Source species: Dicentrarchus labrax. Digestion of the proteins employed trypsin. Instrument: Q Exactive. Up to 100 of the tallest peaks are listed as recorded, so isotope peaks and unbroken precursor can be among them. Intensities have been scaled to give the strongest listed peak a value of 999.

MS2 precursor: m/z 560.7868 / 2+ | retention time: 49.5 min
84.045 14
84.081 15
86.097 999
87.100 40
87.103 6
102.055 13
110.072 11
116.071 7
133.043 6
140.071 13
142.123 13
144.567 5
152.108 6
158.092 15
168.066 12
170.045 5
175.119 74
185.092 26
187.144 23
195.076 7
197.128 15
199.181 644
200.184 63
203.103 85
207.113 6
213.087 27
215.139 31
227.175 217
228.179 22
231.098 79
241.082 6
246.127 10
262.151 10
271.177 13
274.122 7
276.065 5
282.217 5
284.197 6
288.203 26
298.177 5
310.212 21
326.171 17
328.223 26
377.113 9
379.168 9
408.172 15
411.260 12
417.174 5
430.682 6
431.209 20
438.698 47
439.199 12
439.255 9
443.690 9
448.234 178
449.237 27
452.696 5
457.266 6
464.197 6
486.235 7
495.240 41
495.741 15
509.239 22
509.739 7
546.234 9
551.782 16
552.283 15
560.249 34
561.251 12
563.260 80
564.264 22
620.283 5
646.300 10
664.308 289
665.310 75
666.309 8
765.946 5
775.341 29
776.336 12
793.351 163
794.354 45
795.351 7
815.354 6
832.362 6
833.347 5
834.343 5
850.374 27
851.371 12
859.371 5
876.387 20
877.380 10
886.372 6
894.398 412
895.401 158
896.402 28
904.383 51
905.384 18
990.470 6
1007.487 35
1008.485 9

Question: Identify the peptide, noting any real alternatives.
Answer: LLTETDC(cam)LR
Est. probability: 99%

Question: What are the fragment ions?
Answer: 86.097 Imm-L/I, 199.181 a2, 894.398 y7, 664.308 y5, 227.175 b2, 448.234 y3, 793.351 y6, 895.401 y7 isotope, 203.103 internal TE-CO, 563.260 y4, 231.098 internal TE, 665.310 y5 isotope, 175.119 y1, 200.184 a2 isotope, 438.698 y7-H2O++, 794.354 y6 isotope, 495.240 y8-H2O++, 87.100 Imm-L/I isotope, 1007.487 y8, 215.139 internal LT, 775.341 y6-H2O, 896.402 y7 2nd isotope, 213.087 internal TE-H2O, 449.237 y3 isotope, 288.203 y2, 328.223 b3, 187.144 internal LT-CO, 228.179 b2 isotope, 564.264 y4 isotope, 310.212 b3-H2O, 431.209 y3-NH3, 876.387 y7-H2O, 551.782 p-H2O++, 495.741 y8-H2O++ isotope, 552.283 p-H2O++ isotope, 197.128 internal LT-H2O, 158.092 y1-NH3, 84.045 Imm-E-H2O, 102.055 Imm-E, 271.177 y2-NH3, 439.199 y7-H2O++ isotope, 246.127 internal C(cam)L-CO, 646.300 y5-H2O, 546.234 y4-NH3, 439.255 b4-H2O, 1008.485 y8 isotope, 377.113 internal TDC(cam), 666.309 y5 2nd isotope, 795.351 y6 2nd isotope, 274.122 internal C(cam)L, 457.266 b4, 815.354 b7-H2O, 133.043 Imm-C(cam), 276.065 internal DC(cam)

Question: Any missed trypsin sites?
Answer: There are none.